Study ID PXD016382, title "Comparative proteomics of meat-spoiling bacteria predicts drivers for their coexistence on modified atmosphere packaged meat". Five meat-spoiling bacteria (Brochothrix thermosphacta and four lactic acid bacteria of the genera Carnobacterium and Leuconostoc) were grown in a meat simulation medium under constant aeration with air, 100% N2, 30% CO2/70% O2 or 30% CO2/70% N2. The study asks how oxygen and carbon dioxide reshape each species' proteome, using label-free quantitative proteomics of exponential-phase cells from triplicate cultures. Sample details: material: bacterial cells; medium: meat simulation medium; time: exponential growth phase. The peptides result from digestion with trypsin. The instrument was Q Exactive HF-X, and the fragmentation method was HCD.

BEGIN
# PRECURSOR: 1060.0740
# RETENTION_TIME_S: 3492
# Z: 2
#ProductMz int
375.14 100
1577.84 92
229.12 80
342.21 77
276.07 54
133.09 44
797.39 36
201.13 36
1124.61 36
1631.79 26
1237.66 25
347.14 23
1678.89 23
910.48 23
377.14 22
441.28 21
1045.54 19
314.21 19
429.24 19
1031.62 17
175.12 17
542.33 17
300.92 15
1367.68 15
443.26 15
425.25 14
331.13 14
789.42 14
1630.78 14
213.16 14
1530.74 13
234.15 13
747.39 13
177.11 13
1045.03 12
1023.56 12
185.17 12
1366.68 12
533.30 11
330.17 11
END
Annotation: 175.12 y1; 797.39 y6; 910.48 y7; 1023.56 y8; 1124.61 y9; 1577.84 y13; 789.42 y13 2+; 1678.89 y14; 229.12 b2; 342.21 b3; 441.28 b4; 542.33 b5; 201.13 a2; 314.21 a3; 185.17 int(IV-CO); 213.16 int(IV); 443.26 int(EIVT)
Possible peptides:
1. VEIVTPENITLITTEQYR [highly likely]
PTMs: none
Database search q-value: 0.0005
Residues the ladder does not order: V1-E2, P6-I9, T13-Y17